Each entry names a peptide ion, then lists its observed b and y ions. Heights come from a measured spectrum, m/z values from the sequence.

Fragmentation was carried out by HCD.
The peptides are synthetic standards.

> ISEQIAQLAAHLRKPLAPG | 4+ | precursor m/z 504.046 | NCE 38
173.092 999 y2
201.123 110 b2
244.129 140 y3
330.166 50 b3
426.277 10 y8 2+
454.266 30 y5
458.225 350 b4
494.806 50 y9 2+
530.325 60 y10 2+
565.843 140 y11 2+
571.309 90 b5
582.361 20 y6
622.385 150 y12 2+
642.346 30 b6
686.415 60 y13 2+
721.933 90 y14 2+
738.462 50 y7
770.404 10 b7
778.475 20 y15 2+
842.504 10 y16 2+
851.546 80 y8
988.605 70 y9
1059.642 60 y10
1130.679 70 y11
1243.763 20 y12

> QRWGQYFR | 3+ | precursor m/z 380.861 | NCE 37
161.597 10 y2 2+
175.119 979 y1
243.129 10 y3 2+
285.167 180 b2
322.187 999 y2
471.246 20 b3
485.251 609 y3
506.759 30 y7 2+
528.268 490 b4
613.309 70 y4
656.326 40 b5
670.331 130 y5
856.410 50 y6

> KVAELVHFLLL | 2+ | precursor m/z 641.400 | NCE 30
132.102 30 y1
228.171 80 b2
245.186 210 y2
299.208 20 b3
358.270 30 y3
389.235 440 b7 2+
428.250 20 b4
462.769 869 b8 2+
519.311 999 b9 2+
541.334 40 b5
575.853 539 b10 2+
640.403 110 b6
642.397 110 y5
741.466 30 y6
777.462 160 b7
854.550 20 y7
924.530 120 b8
983.592 30 y8
1037.614 140 b9
1054.630 140 y9
1150.698 20 b10
1153.698 50 y10

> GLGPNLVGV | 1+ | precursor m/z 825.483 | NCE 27
325.187 110 b4
387.260 20 y4
439.230 90 b5
552.314 509 b6
598.356 190 y6
651.382 999 b7
655.377 280 y7
708.404 100 b8

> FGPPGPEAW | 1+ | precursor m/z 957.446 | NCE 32
276.134 20 y2
302.150 30 b3
399.203 20 b4
456.224 30 b5
502.230 90 y4
559.251 30 y5
656.304 230 y6
682.320 20 b7
753.357 999 y7
810.378 40 y8

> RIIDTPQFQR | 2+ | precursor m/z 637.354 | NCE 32
175.119 310 y1
270.192 30 b2
303.178 40 y2
383.277 60 b3
450.246 20 y3
498.303 999 b4
599.351 250 b5
675.357 160 y5
776.405 959 y6
824.462 250 b7
891.432 120 y7
971.531 90 b8
1004.516 150 y8
1099.589 100 b9
1117.600 190 y9

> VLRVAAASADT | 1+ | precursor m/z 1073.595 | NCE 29
369.261 90 b3
464.199 10 y5
468.329 30 b4
539.366 20 b5
610.404 30 b6
681.441 30 b7
768.473 20 b8
839.510 40 b9
861.442 10 y9
954.537 999 b10

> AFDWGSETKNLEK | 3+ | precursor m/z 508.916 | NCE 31
147.113 180 y1
219.113 230 b2
276.155 50 y2
334.140 90 b3
366.716 40 y6 2+
389.239 30 y3
431.237 10 y7 2+
474.753 70 y8 2+
503.264 460 y9 2+
596.304 629 y10 2+
631.377 40 y5
653.817 999 y11 2+
727.352 190 y12 2+
732.425 110 y6
861.468 60 y7
948.500 110 y8
1005.521 370 y9
1191.600 20 y10

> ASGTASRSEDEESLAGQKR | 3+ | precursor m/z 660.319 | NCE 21
159.076 158 b2
175.119 158 y1
280.169 184 y5 2+
336.711 158 y6 2+
380.227 579 y7 2+
388.183 131 b5
444.749 289 y8 2+
488.294 999 y4
509.270 894 y9 2+
546.234 131 b11 2+
559.331 946 y5
566.783 184 y10 2+
610.755 500 b12 2+
672.415 289 y6
710.813 368 b14 2+
746.332 289 b15 2+
759.447 368 y7
831.906 263 y15 2+
847.390 105 b9
902.919 131 b18 2+
910.940 421 y17 2+
962.417 368 b10
1091.460 131 b11
1220.503 131 b12

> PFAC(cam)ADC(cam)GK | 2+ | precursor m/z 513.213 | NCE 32
147.113 70 y1
204.134 60 y2
245.128 360 b2
316.166 130 b3
355.633 20 y6 2+
364.165 380 y3
476.196 40 b4
479.192 130 y4
547.233 10 b5
550.229 220 y5
662.260 40 b6
710.260 410 y6
781.297 999 y7
928.365 619 y8

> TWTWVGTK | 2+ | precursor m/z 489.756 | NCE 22
147.113 10 y1
288.134 519 b2
305.182 50 y3
389.182 30 b3
404.250 40 y4
439.232 60 y7 2+
590.330 110 y5
691.377 999 y6
877.457 30 y7

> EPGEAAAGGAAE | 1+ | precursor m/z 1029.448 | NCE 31
219.098 350 y2
284.124 999 b3
475.215 400 y6
484.204 450 b5
546.252 300 y7
555.241 949 b6
617.289 200 y8
626.278 849 b7
683.299 250 b8
740.321 450 b9
811.358 749 b10
882.395 350 b11
900.406 350 y11

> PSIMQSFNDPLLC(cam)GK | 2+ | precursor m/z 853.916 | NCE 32
147.113 50 y1
185.092 370 b2
204.134 170 y2
298.176 500 b3
364.165 549 y3
429.217 130 b4
477.249 260 y4
557.275 120 b5
590.333 40 y5
639.811 20 y11 2+
644.307 40 b6
687.386 999 y6
791.376 30 b7
802.413 140 y7
905.419 30 b8
916.456 160 y8
1020.445 180 b9
1063.524 170 y9
1150.556 370 y10
1230.582 60 b11
1278.615 140 y11
1343.666 10 b12
1409.655 220 y12
1522.739 50 y13
1609.771 50 y14

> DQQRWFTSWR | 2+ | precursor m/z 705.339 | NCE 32
175.119 190 y1
244.093 70 b2
361.198 40 y2
431.204 40 b6 2+
448.230 70 y3
528.253 50 b4
549.278 70 y4
583.796 40 y8 2+
647.826 999 y9 2+
696.346 180 y5
861.400 50 b6
882.426 160 y6
962.448 50 b7
1049.480 90 b8
1235.559 50 b9